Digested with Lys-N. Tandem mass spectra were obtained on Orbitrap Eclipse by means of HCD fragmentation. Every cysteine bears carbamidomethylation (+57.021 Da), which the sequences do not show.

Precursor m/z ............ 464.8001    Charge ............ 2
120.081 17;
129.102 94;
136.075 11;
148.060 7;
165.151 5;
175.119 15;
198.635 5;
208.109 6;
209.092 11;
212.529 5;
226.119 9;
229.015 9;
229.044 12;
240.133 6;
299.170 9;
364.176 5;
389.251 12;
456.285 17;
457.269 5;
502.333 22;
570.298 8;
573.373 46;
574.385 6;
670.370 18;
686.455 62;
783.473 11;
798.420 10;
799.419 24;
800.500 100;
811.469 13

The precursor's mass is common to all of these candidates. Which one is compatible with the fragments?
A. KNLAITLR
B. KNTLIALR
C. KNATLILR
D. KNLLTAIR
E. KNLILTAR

Option A. Compare the matched b and y ions: 6 for A, 4 for B, 3 for C, 4 for D and 4 for E.

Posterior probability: 99%
Annotated peaks: 175.119 (y1); 226.119 (b2-NH3); 299.170 (internal NLA); 389.251 (y3); 456.285 (p-NH3^2); 502.333 (y4); 573.373 (y5); 686.455 (y6); 783.473 (y7-NH3); 800.500 (y7)